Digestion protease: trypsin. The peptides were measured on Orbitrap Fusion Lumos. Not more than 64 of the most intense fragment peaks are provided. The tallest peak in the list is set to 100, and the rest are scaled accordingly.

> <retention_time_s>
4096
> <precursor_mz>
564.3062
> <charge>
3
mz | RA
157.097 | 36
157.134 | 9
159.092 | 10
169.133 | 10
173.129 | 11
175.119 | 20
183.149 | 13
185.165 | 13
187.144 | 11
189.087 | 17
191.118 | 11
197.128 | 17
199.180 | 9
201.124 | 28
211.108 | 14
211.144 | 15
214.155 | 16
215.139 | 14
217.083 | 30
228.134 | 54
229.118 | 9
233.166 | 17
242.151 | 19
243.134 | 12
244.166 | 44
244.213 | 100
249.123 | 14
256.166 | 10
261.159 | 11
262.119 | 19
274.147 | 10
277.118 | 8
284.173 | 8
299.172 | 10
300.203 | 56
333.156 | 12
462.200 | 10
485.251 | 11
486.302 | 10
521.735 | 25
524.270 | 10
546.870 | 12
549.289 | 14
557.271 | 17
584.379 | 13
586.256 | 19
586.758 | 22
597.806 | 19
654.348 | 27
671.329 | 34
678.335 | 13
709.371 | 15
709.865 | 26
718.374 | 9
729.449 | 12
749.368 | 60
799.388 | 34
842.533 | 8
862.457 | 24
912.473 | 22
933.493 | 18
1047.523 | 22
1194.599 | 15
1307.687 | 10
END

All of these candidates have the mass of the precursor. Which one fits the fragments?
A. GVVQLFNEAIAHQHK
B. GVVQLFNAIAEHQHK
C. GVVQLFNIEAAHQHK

Answer: B
Tally of matched b and y ions: 12 for A, 15 for B and 12 for C.

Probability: 99%
Fragment matches: 157.097 is b2 | 256.166 is b3 | 284.173 is y2 | 299.172 is internal-NAI | 333.156 is internal-FNA | 524.270 is y9(2+) | 549.289 is y4 | 597.806 is y10(2+) | 654.348 is y11(2+) | 678.335 is y5 | 709.371 is y12-H2O(2+) | 709.865 is y12-NH3(2+) | 718.374 is y12(2+) | 749.368 is y6 | 862.457 is y7 | 933.493 is y8 | 1047.523 is y9 | 1194.599 is y10 | 1307.687 is y11
Probably co-isolated: SEIQWYFR/2 at m/z 564.78, with 175.119 is y1 | 217.083 is b2 | 485.251 is y3 | 671.329 is y4 | 799.388 is y5 | 912.473 is y6